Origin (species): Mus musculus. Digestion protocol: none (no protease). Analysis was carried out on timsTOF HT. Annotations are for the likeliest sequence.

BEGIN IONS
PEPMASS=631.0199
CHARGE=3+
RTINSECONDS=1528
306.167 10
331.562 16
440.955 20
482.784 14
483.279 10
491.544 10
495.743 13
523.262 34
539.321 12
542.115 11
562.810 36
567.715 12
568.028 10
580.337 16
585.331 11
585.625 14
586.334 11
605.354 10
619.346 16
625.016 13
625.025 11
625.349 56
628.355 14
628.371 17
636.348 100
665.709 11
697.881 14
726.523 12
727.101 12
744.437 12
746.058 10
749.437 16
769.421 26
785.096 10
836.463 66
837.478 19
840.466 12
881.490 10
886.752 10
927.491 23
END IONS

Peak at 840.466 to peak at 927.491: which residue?
Subtraction gives 87.025, which matches the residue mass of serine (S) (87.032).

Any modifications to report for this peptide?
The answer is no.

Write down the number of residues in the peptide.
Residues: 17.

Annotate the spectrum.
  636.348 y5
  836.463 y7
  625.349 precursor-17^3
  562.810 b11-18^2
  523.262 y4
  769.421 b7
  927.491 b9
  749.437 y6
  619.346 b12-18^2
  482.784 y8^2
  628.355 b12^2
  625.016 precursor-18^3
  744.437 y13-17^2
  840.466 b8

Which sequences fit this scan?
EEGARLLASKSLLNRYA
Estimated probability: 99%

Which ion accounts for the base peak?
You are looking at y5 at m/z 636.348, which corresponds to the last 5 residues (LNRYA), charge 1+.

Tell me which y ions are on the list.
y4, y5, y6, y7 and y8.

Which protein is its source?
Translocon-associated protein subunit beta (Ssr2, Q9CPW5), residues 18 to 34.